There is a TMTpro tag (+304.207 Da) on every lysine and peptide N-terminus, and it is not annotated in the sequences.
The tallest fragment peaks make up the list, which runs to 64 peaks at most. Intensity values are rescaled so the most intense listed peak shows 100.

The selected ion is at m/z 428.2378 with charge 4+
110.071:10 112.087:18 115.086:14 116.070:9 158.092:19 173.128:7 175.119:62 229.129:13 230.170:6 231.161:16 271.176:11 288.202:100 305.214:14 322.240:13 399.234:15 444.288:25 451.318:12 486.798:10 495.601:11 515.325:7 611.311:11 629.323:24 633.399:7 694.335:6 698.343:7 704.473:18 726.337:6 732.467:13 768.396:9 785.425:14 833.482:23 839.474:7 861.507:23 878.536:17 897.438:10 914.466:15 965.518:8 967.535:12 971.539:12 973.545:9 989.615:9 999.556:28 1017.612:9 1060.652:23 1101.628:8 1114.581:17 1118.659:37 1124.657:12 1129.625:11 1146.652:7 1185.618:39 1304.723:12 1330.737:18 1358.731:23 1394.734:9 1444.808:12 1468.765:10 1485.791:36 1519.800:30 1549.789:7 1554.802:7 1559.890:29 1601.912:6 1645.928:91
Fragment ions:
y2: 288.202
y1: 175.119
y10-CH4SO: 1185.618
a7: 1118.659
y5-CH4SO: 629.323
b9-CH4SO: 1358.731
b5: 861.507
y1-NH3: 158.092
imm(R-NH3): 112.087
a4: 704.473
y9-CH4SO: 1114.581
b1(2+): 231.161
y7-CH4SO: 914.466
y3-H2O: 399.234
cleaved tag: 305.214
y6-CH4SO: 785.425
b4: 732.467
y2-NH3: 271.176
b7-NH3: 1129.625
a6: 989.615
b6: 1017.612
b7: 1146.652
b2-NH3: 515.325
b3: 633.399
Best match: RATVEREM[Oxidation]ELR
Assignment confidence: 0.99
PTMs: oxidation on M8 | Calculated monoisotopic mass: 1708.9215 Da | Error: +0.4 ppm | Share of listed intensity explained: 47% | Cleavages seen: 8 of 10 | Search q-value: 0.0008 | Protein's organism: Mus musculus | Order taken from the database: A2-T3, M8-E9

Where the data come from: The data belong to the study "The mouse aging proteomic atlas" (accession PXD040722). The sample originates from Mus musculus. Experimental condition: strain: C57BL/6J; genotype: wild type; mixed in run: ages 6, 15, 24 and 30 months. Proteolysis was carried out with trypsin. The experiment used Orbitrap Fusion Lumos as its mass spectrometer.